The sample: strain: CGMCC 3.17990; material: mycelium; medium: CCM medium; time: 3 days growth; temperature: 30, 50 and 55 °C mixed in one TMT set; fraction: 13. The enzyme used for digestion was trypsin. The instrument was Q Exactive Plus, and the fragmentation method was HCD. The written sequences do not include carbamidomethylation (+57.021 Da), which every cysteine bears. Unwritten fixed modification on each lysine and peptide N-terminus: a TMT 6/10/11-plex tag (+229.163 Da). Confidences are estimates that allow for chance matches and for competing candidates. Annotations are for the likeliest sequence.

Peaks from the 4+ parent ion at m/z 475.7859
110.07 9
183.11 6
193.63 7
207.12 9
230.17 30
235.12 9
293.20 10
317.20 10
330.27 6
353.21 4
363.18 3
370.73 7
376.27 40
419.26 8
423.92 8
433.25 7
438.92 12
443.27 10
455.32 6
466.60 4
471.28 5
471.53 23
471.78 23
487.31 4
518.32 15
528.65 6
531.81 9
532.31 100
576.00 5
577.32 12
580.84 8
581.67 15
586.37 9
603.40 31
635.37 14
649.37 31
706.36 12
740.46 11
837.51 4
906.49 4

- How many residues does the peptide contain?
  It contains 10 residues.

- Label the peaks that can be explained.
  376.27 [y1]; 603.40 [y3]; 740.46 [y4]; 370.73 [y4(2+)]; 837.51 [y5]; 419.26 [y5(2+)]; 528.65 [y9(3+)]; 317.20 [b1]; 577.32 [b3]; 706.36 [b4]; 532.31 [b5(2+)]; 580.84 [b6(2+)]; 649.37 [b7(2+)]; 433.25 [b7(3+)]; 586.37 [y3-NH3]; 471.28 [precursor-H2O(4+)]; 471.53 [precursor-NH3(4+)]; 207.12 [int(PH-CO)]; 235.12 [int(PH)]; 363.18 [int(PHQ)]; 455.32 [int(KP)]; 487.31 [int(EK)]; 110.07 [imm(H)]; 230.17 [tag ion]; 471.78 [precursor-NH3(4+)+i]

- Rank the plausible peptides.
  SPYEKPHQVK
Estimated confidence: confident
Alternatives: none in contention

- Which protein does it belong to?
  Reductase-like protein (CTHT_0041900, G0SAD6, Chaetomium thermophilum), residues 127 to 136.

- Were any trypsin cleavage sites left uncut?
  Missed sites: 0.

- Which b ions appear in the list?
  b1, b3, b4, b5, b6 and b7.

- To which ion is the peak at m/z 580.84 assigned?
  m/z 580.84: b6(2+), the first 6 residues (SPYEKP), charge 2+.